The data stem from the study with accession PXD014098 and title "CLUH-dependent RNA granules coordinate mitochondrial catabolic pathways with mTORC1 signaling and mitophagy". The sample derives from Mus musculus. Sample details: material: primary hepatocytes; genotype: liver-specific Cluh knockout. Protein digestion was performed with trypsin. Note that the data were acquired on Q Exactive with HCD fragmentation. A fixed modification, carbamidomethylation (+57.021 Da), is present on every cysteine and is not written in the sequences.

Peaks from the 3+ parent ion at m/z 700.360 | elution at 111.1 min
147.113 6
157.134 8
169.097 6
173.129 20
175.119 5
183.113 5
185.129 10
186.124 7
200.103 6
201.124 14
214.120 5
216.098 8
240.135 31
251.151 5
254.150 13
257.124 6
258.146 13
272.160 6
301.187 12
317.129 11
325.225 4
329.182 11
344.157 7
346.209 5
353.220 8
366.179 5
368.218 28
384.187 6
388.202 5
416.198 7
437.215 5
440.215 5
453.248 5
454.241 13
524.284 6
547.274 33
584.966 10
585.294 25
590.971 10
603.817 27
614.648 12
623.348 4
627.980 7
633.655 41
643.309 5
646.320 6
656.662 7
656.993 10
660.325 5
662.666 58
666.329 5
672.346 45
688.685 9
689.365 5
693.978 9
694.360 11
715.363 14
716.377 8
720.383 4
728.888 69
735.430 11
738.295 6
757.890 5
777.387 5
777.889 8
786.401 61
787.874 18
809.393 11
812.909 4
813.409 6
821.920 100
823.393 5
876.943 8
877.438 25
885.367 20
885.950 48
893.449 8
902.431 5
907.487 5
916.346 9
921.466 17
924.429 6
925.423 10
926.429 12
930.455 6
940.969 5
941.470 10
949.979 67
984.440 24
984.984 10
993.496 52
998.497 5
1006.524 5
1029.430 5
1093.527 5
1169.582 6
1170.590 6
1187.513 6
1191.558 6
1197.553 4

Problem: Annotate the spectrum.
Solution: 173.129 (a2+) | 175.119 (y1+) | 183.113 (b2-H2O+) | 200.103 (int. AQ) | 201.124 (b2+) | 216.098 (int. SGA) | 240.135 (b3-H2O+) | 251.151 (int. LH) | 257.124 (int. GAQ) | 258.146 (b3+) | 301.187 (a4+) | 329.182 (b4+) | 344.157 (int. SGAQ) | 366.179 (int. DLH) | 368.218 (y6++) | 437.215 (int. ADLH) | 440.215 (b5-NH3+) | 454.241 (y8++) | 547.274 (y10++) | 603.817 (y11++) | 614.648 (y17+++) | 633.655 (y18+++) | 643.309 (b7+) | 662.666 (y19+++) | 672.346 (y12++) | 694.360 (parent-H2O+++) | 728.888 (y13++) | 735.430 (y6+) | 777.889 (y14-NH3++) | 786.401 (y14++) | 812.909 (y15-H2O++) | 813.409 (y15-NH3++) | 821.920 (y15++) | 876.943 (y16-H2O++) | 877.438 (y16-NH3++) | 885.950 (y16++) | 893.449 (b9+) | 921.466 (y17++) | 940.969 (y18-H2O++) | 941.470 (y18-NH3++) | 949.979 (y18++) | 984.984 (y19-NH3++) | 993.496 (y19++)

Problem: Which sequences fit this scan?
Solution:
#1 LSGAQADLHIGEGDSIRFGR - 0.99